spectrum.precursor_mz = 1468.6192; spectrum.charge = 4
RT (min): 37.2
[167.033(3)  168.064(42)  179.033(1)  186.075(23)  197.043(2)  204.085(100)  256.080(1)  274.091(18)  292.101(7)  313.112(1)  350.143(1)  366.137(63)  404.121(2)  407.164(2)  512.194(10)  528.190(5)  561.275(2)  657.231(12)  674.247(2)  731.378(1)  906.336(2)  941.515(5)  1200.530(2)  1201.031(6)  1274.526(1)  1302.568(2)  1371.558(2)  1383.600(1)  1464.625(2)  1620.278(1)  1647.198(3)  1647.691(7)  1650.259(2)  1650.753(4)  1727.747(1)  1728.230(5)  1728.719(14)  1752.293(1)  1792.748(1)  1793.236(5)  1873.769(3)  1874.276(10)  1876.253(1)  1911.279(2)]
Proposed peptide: none found

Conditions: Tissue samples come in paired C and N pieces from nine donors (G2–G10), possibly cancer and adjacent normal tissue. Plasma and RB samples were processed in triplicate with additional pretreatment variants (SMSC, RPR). Protease used: trypsin. Ions fragmented via HCD.